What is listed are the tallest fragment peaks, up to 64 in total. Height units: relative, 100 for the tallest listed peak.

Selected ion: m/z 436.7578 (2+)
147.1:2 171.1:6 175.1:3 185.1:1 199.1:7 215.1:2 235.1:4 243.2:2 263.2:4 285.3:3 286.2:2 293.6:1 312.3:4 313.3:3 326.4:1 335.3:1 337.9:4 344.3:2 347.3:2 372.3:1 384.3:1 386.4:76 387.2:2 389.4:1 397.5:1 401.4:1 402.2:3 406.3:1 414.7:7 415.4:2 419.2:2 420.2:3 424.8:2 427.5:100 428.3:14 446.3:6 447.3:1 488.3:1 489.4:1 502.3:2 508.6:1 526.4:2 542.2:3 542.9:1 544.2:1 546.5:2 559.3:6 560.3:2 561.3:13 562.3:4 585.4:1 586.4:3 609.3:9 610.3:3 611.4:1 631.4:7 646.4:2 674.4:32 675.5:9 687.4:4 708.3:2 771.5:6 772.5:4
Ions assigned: 347.3: y3 +SIK, 446.3: y4 +V, 561.3: y5 +D, 674.4: y6 +L, 771.5: y7 +P, 386.4: y7^2, 199.1: b2 +TP, 312.3: b3 +L, 243.2: y2-NH3, 171.1: a2, 427.5: parent-H2O^2, 447.3: y4 iso1, 562.3: y5 iso1, 675.5: y6 iso1, 772.5: y7 iso1
Possible peptides:
1. TPLDVSIK: almost certain, 99%
Elemental formula: C39H69N9O13
Calculated monoisotopic mass: 871.5015 Da
Error: -0.5 ppm
Share of listed intensity explained: 68%
Bonds covered: 5 of 7

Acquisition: The sample comes from Magallana gigas. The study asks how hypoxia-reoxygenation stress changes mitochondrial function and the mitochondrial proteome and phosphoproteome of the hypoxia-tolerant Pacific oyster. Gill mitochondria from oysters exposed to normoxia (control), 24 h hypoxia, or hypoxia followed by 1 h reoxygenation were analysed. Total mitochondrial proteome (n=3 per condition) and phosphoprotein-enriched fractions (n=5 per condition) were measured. Recorded for this sample: material: gill mitochondria; extract: phosphoprotein-enriched mitochondrial proteins. The digestion used trypsin. Low-resolution MS/MS; allow 0.5 m/z on fragment masses.